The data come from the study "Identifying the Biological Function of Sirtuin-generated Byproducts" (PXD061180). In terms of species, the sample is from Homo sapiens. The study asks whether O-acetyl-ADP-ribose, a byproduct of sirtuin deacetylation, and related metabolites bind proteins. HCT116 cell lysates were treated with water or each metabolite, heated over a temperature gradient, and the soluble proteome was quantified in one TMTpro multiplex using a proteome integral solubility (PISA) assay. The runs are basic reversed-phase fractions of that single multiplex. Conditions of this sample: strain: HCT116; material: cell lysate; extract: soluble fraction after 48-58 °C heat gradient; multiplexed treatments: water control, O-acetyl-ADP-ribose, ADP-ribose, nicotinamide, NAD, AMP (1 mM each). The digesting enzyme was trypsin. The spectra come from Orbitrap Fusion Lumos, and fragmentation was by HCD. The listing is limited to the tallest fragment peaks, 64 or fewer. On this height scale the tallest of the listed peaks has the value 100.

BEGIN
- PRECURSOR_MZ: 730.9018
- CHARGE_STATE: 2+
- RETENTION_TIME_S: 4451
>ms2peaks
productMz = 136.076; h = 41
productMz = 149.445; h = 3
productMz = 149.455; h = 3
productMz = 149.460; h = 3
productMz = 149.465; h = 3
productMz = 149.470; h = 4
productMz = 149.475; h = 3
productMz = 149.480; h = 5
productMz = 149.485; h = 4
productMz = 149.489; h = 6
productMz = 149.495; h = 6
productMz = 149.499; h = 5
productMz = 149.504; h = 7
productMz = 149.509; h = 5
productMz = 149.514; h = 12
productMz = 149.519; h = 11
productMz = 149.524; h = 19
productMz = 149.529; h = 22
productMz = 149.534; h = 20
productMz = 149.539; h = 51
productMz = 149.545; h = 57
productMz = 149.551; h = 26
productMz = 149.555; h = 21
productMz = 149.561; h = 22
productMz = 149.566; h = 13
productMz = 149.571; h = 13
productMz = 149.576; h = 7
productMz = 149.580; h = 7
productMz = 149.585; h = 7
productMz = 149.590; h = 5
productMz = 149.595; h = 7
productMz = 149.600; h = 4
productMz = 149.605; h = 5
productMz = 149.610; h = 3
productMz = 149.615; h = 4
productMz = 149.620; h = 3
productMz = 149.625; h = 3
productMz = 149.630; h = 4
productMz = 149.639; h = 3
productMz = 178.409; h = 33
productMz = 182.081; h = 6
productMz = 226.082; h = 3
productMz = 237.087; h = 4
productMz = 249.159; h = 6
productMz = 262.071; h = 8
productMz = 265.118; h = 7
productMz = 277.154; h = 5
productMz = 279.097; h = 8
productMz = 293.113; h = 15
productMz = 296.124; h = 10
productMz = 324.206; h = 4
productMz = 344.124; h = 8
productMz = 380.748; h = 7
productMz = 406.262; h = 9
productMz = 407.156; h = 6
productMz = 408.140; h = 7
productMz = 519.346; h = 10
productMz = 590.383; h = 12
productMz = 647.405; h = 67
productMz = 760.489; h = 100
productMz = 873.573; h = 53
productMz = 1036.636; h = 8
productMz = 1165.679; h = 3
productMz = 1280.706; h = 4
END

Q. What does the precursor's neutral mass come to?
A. 1459.789 Da, found by subtracting 1.00728 from the m/z and multiplying the difference by 2.

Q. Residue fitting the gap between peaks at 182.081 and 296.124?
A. Observed 114.043, residue mass 114.043, matched to asparagine (N).

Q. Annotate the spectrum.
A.
- y(1) +Y, 182.081
- y(2) +N, 296.124
- b(1) +[TMTpro]-T, 406.262
- b(2) +I, 519.346
- b(3) +A, 590.383
- b(4) +G, 647.405
- b(5) +I, 760.489
- b(6) +I, 873.573
- b(7) +Y, 1036.636
- b(8) +E, 1165.679
- y(2)-17, 279.097
- y(3)-18, 407.156
- y(3)-17, 408.140
- internal IY-28, 249.159
- internal YE-28, 265.118
- internal IY, 277.154
- internal YE, 293.113
- imm. Y, 136.076

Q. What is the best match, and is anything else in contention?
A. [TMTpro]-TIAGIIYENY (0.99)

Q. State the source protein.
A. Protein strawberry notch homolog 1 (SBNO1, A3KN83), residues 330 to 339.

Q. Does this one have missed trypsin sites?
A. No site was missed.